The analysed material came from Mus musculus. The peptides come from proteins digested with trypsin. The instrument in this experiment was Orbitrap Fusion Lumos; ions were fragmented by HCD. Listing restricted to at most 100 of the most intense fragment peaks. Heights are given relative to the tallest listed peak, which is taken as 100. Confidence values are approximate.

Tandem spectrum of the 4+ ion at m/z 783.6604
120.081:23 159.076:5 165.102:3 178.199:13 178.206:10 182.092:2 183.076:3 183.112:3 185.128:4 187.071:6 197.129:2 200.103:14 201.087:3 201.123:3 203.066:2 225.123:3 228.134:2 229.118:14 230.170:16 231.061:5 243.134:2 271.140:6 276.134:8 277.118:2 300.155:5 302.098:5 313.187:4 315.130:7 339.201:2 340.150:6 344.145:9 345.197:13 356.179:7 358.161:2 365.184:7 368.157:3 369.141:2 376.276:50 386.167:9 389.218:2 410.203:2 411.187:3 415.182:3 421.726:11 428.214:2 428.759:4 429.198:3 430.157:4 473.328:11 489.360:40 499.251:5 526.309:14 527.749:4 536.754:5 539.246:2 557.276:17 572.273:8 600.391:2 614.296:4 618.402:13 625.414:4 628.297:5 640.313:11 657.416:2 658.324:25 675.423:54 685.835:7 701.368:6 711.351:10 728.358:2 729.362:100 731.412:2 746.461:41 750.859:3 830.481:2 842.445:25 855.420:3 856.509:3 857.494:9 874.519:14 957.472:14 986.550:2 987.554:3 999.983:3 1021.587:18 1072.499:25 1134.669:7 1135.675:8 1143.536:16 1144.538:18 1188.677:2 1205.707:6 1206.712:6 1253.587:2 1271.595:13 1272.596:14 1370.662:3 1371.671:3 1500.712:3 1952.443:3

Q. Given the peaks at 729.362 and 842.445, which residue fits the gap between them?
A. Difference 113.083, in line with leucine or isoleucine (L/I) (residue mass 113.084).

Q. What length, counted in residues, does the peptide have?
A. 25 amino acid residues.

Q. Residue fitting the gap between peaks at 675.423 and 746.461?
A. Taking the difference yields 71.038, in agreement with alanine (A), residue mass 71.037.

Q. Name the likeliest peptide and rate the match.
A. (+229.16)-DPDTAIDDAQVELDAQALFQAGELK(+229.16)
Match confidence: 0.99

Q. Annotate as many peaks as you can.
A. 729.362: b5 | 675.423: y4 | 376.276: y1 | 746.461: y5 | 489.360: y2 | 842.445: b6 | 1072.499: b8 | 658.324: b4 | 120.081: F immonium | 1021.587: y7 | 1144.538: b9 isotope | 557.276: b3 | 230.170: tag ion | 1143.536: b9 | 1272.596: b10 isotope | 874.519: y6 | 229.118: int(ID) | 200.103: int(AQ) | 957.472: b7 | 1271.595: b10 | 345.197: b1 | 618.402: y3 | 640.313: b4-H2O | 711.351: b5-H2O | 344.145: int(IDD) | 857.494: y6-NH3 | 386.167: int(DAQA) | 1135.675: y8 isotope | 276.134: int(FQ) | 315.130: int(DAQ) | 1134.669: y8 | 187.071: int(DA) | 1206.712: y9 isotope | 701.368: a5 | 340.150: int(ELD-H2O) | 1205.707: y9 | 271.140: int(AQA) | 159.076: int(DA-CO) | 231.061: int(DD) | 300.155: int(AID) | 302.098: int(DDA) | 185.128: int(AI) | 313.187: int(QAL) | 430.157: int(DDAQ) | 428.759: y6-H2O 2+ | 429.198: int(ELDA) | 856.509: y6-H2O | 225.123: int(EL-H2O) | 1371.671: b11 isotope | 415.182: int(AIDD) | 201.123: int(ID-CO) | 1370.662: b11 | 203.066: int(DD-CO) | 600.391: y3-H2O | 1188.677: y9-NH3 | 428.214: int(AQVE) | 228.134: int(QV) | 358.161: int(ELD) | 657.416: y4-H2O | 1253.587: b10-H2O | 243.134: int(EL) | 389.218: int(LFQ)

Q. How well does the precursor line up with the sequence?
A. The error is +1.6 ppm relative to the theoretical m/z of 783.6592.

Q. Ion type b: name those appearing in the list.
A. b1, b3, b4, b5, b6, b7, b8, b9, b10 and b11.